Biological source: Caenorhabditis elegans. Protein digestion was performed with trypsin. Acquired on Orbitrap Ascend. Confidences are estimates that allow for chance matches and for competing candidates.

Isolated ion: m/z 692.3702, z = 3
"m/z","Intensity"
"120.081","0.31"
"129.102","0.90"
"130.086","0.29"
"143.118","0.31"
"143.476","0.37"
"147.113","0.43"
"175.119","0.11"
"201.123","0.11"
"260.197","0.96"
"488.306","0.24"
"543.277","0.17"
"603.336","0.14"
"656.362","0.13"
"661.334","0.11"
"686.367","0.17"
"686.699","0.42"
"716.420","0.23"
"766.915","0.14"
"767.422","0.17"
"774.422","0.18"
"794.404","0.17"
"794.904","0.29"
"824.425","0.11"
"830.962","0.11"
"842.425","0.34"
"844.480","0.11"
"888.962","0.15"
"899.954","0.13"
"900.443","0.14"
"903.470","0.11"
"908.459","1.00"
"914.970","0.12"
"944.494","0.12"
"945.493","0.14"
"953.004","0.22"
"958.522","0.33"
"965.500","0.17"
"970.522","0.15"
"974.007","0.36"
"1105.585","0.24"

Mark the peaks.
  147.113 y1
  260.197 y2
  488.306 y4
  603.336 y5
  716.420 y6
  844.480 y7
  958.522 y8
  1105.585 y9
  766.915 y13 2+
  824.425 y14 2+
  888.962 y15 2+
  945.493 y16 2+
  974.007 y17 2+
  543.277 b5
  656.362 b6
  842.425 b8
  970.522 b9
  794.404 b14 2+
  908.459 b16 2+
  129.102 y1-H2O
  130.086 y1-NH3
  965.500 y17-NH3 2+
  899.954 b16-NH3 2+
  686.367 p-H2O 3+
  686.699 p-NH3 3+
  120.081 Imm-F
  767.422 y13 2+ M+1
  794.904 b14 2+ M+1

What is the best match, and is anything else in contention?
1. KGIEDLGEKFNQLDLDLK (99%)

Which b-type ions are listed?
b5, b6, b8, b9, b14 and b16.

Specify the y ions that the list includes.
y1, y2, y4, y5, y6, y7, y8, y9, y13, y14, y15, y16 and y17.